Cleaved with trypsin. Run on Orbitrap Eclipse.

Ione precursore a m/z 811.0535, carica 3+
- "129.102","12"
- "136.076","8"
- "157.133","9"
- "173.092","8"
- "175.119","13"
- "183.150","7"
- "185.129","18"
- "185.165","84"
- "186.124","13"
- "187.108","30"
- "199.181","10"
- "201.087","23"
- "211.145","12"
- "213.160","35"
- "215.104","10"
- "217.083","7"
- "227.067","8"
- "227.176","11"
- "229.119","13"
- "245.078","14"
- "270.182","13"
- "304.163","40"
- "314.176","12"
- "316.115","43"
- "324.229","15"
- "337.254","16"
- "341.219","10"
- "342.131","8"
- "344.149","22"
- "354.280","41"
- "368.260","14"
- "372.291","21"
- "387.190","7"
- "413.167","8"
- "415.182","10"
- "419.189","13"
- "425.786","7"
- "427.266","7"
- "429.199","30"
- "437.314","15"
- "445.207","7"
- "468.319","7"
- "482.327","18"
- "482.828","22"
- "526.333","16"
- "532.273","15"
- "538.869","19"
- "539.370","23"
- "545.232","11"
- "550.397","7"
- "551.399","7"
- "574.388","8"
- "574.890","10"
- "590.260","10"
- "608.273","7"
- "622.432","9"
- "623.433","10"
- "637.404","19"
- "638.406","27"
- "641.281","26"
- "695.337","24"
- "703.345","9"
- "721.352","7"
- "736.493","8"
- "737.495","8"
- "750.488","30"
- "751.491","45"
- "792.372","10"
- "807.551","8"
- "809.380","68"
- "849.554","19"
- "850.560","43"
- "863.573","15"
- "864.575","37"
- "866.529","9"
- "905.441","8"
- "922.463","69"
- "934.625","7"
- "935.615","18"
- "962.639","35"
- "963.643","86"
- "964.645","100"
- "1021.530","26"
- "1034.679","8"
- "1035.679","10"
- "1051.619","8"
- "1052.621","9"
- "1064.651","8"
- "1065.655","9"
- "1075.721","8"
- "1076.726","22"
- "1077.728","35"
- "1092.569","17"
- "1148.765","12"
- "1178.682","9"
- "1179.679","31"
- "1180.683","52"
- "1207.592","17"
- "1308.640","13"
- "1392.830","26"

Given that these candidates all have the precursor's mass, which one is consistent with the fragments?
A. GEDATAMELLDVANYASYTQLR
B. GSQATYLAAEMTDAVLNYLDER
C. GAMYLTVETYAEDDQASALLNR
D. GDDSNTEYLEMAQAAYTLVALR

Option B.

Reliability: firm, 99%
Fragment ions: {"Y immonium": 136.08, "y1+": 175.12, "y2+": 304.16, "y3+": 419.19, "b5+": 445.21, "y4+": 532.27, "b6-H2O+": 590.26, "b6+": 608.27, "y5+": 695.34, "b7-H2O+": 703.35, "b7+": 721.35, "y6+": 809.38, "y7-NH3+": 905.44, "y7+": 922.46, "y8+": 1021.53, "y9+": 1092.57, "y10+": 1207.59, "y11+": 1308.64}